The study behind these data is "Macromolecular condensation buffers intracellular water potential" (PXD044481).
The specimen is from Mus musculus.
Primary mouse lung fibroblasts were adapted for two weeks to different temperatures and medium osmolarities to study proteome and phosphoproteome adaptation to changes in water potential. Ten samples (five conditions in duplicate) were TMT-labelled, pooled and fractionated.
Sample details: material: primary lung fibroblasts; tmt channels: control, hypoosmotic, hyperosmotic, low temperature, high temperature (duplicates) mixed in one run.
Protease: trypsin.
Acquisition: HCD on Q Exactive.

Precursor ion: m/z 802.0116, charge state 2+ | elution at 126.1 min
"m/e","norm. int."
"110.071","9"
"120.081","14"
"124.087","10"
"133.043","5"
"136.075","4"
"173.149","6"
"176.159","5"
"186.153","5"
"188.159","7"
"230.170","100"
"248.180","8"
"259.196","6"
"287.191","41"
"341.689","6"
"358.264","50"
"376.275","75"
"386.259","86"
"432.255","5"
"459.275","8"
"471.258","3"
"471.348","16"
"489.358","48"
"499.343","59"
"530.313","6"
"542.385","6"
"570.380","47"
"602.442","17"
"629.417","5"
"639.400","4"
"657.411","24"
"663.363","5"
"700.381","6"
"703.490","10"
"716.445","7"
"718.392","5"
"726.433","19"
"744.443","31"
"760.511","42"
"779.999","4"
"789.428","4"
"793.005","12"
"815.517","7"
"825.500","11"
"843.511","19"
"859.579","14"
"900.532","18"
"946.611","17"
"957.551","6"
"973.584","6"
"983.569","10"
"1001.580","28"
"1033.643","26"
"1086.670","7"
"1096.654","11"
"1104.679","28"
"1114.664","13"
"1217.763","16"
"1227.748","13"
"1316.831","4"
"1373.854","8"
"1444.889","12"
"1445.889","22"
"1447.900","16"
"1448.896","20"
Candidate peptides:
  (tmt)-GVIASSVGTILK(tmt) (0.99)
Modified residues: a TMT 6/10/11-plex tag on the N-terminus and a TMT 6/10/11-plex tag on K12 | Elemental formula: C67[13C]8H133N15[15N]2O20 | Monoisotopic mass: 1602.0122 Da | Precursor error: -2.2 ppm | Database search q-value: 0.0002 | Protein match: CTP synthase 1 (Ctps1, P70698) | Protein positions: 17-28 | Neutral mass: 1602.009 Da | Residues whose order the peaks leave open: none
Peaks accounted for:
whole tag 230.170
a1 259.196
b1 287.191
a2 358.264
y1 376.275
b2 386.259
a3 471.348
y2 489.358
b3 499.343
a4 542.385
b4 570.380
y3 602.442
a5 629.417
b5-18 639.400
b5 657.411
y4 703.490
a6 716.445
b6-18 726.433
b6 744.443
y5 760.511
precursor-18^2+ 793.005
a7 815.517
b7-18 825.500
b7 843.511
y6 859.579
b8 900.532
y7 946.611
a9 973.584
b9-18 983.569
b9 1001.580
y8 1033.643
y9-18 1086.670
b10-18 1096.654
y9 1104.679
b10 1114.664
y10 1217.763
b11 1227.748
y11 1316.831